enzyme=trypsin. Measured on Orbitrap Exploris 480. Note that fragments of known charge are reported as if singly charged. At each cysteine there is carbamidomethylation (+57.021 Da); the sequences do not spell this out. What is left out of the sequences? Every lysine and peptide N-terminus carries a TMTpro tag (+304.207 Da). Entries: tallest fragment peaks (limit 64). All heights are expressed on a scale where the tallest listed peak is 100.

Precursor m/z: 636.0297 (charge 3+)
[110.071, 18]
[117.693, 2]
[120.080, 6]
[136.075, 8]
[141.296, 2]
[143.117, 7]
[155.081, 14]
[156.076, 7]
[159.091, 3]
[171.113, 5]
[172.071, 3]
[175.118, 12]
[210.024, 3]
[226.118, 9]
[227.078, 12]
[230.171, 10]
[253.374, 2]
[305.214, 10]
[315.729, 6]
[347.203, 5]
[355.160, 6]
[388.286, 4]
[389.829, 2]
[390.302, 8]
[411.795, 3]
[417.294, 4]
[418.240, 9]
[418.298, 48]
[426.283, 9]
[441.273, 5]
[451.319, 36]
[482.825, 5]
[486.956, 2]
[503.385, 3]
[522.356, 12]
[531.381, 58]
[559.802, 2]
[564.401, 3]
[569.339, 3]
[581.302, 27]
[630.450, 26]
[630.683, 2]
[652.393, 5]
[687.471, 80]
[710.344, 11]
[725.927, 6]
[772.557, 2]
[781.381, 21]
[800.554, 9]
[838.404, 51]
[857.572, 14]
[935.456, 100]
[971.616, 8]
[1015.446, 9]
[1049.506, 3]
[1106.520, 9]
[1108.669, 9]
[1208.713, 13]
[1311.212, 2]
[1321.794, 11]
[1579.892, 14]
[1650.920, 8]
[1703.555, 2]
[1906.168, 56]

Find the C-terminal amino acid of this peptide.
Arginine (R)

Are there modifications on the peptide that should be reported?
No.

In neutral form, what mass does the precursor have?
1905.067 Da, from (m/z − 1.00728) × 3.

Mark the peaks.
175.118 is y1 +R, 347.203 is y3 +AT, 418.240 is y4 +A, 581.302 is y5 +Y, 710.344 is y6 +E, 781.381 is y7 +A, 838.404 is y8 +G, 935.456 is y9 +P, 1049.506 is y10 +N, 1106.520 is y11 +G, 418.298 is b1 +L, 531.381 is b2 +I, 630.450 is b3 +V, 687.471 is b4 +G, 800.554 is b5 +L, 857.572 is b6 +G, 971.616 is b7 +N, 1108.669 is b9-NH3, 390.302 is a1, 503.385 is a2, 772.557 is a5, 143.117 is internal GL-CO, 155.081 is internal PG, 171.113 is internal GL, 172.071 is internal GN, 226.118 is internal PGA, 355.160 is internal PGAE, 136.075 is imm Y, 305.214 is whole tag

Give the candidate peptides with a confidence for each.
#1 LIVGLGNPGAEYAATR | confident

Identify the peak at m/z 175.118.
That's y1 at m/z 175.118, in other words the last residue (R), charge 1+.

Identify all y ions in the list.
y1, y3, y4, y5, y6, y7, y8, y9, y10 and y11.

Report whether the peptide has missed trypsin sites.
It has none.

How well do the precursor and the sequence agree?
Calculation gives m/z 636.0288, hence an error of +1.5 ppm.